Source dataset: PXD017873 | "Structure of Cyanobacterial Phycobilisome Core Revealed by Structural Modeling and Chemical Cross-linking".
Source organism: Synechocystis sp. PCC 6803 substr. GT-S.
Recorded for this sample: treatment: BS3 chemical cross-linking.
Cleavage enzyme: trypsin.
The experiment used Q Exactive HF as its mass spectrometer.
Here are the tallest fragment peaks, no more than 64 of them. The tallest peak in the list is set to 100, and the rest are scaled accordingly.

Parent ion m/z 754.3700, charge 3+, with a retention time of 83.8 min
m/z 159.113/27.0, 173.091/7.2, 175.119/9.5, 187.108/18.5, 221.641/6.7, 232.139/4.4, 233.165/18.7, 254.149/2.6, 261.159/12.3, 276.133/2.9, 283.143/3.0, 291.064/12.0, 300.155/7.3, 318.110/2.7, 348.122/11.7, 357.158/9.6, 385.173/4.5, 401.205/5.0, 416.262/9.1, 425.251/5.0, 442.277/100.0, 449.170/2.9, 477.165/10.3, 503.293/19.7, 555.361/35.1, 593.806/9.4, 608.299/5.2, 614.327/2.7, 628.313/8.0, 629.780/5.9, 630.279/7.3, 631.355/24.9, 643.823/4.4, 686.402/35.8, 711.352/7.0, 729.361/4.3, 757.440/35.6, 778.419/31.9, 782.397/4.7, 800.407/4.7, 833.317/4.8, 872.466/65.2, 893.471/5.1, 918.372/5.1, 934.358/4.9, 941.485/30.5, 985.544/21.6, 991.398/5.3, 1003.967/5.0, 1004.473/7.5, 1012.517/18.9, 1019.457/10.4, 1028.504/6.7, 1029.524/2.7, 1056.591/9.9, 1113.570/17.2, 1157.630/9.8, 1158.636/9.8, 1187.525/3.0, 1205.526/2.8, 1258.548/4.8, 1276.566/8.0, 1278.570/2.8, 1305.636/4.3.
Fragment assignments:
| m/z | ion |
|---|---|
| 175.119 | y1 |
| 232.139 | y2 |
| 442.277 | y4 |
| 221.641 | y4++ |
| 555.361 | y5 |
| 686.402 | y6 |
| 757.440 | y7 |
| 872.466 | y8 |
| 985.544 | y9 |
| 1056.591 | y10 |
| 1157.630 | y11 |
| 893.471 | y17++ |
| 187.108 | b2 |
| 833.317 | b7 |
| 934.358 | b8 |
| 991.398 | b9 |
| 1205.526 | b11 |
| 1276.566 | b12 |
| 425.251 | y4-NH3 |
| 1187.525 | b11-H2O |
| 1258.548 | b12-H2O |
| 159.113 | a2 |
| 173.091 | int TA |
| 300.155 | int AID |
| 318.110 | int DAM |
| 401.205 | int Q(+0.98)TGI |
| 1158.636 | y11 isotope |
Likeliest peptide: SVC(+57.02)EPMQ(+0.98)TGITAIDAMIPIGR
Chance of being right: 80%
Precursor neutral mass: 2260.088 Da